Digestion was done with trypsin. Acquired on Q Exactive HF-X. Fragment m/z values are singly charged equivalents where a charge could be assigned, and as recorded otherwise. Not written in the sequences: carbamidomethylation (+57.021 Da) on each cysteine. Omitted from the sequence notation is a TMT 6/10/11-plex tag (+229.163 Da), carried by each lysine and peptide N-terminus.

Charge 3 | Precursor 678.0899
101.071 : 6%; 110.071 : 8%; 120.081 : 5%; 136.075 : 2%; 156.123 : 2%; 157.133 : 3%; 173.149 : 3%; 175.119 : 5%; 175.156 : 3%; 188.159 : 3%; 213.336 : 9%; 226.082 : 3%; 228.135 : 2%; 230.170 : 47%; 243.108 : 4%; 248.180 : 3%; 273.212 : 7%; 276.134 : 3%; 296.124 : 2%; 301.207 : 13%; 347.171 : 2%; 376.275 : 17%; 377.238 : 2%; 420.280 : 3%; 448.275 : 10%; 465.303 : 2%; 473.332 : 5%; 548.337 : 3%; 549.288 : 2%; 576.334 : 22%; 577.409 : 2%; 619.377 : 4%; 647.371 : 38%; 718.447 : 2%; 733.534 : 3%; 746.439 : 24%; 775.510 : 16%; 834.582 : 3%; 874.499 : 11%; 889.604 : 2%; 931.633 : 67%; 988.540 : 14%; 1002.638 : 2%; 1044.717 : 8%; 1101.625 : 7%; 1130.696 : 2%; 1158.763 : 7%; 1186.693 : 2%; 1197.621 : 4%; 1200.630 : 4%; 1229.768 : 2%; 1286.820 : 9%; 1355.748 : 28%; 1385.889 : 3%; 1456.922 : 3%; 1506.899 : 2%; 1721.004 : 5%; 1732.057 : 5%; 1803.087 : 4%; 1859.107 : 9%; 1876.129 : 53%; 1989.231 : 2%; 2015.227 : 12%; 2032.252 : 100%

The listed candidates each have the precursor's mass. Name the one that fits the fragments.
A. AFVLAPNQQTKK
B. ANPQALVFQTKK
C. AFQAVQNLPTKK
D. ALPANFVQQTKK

C
b and y ion matches: 6 for A, 5 for B, 18 for C and 5 for D.

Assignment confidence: 99%
Peak assignments: 376.275: y1; 733.534: y2; 834.582: y3; 931.633: y4; 1044.717: y5; 1158.763: y6; 1286.820: y7; 1385.889: y8; 1456.922: y9; 1732.057: y11; 301.207: b1; 448.275: b2; 576.334: b3; 647.371: b4; 746.439: b5; 874.499: b6; 988.540: b7; 1101.625: b8; 273.212: a1; 420.280: a2; 548.337: a3; 619.377: a4; 718.447: a5; 2032.252: prec; 228.135: int VQ; 243.108: int QN; 276.134: int FQ; 347.171: int FQA; 101.071: Q immonium; 120.081: F immonium; 230.170: intact tag